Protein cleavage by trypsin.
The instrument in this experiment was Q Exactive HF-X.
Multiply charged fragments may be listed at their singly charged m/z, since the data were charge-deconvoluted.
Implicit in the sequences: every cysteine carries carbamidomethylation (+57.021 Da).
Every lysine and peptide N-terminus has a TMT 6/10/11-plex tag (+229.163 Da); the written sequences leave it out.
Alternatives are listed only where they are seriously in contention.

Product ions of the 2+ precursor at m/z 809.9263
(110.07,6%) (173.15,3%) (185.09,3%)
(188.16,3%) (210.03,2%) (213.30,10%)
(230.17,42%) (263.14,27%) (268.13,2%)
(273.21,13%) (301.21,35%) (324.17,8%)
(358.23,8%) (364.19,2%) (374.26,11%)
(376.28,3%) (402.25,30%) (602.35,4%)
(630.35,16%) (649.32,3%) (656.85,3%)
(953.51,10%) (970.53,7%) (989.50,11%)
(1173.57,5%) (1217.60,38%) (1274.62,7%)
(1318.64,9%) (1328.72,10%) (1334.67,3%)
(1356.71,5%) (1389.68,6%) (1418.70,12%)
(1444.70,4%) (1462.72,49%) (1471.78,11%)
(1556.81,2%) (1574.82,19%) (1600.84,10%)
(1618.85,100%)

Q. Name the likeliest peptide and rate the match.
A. ATPMPSRPSTTPF (prob. 0.99)

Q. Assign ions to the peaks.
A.
mz,ion
230.17,whole tag
263.14,y2
273.21,a1
301.21,b1
364.19,y3
374.26,a2
402.25,b2
602.35,a4
630.35,b4
649.32,y6
953.51,b7-NH3
970.53,b7
989.50,y9
1217.60,y11
1318.64,y12
1328.72,a11
1356.71,b11
1618.85,parent

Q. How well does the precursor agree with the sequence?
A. Against the calculated m/z of 809.9267, the error is -0.4 ppm.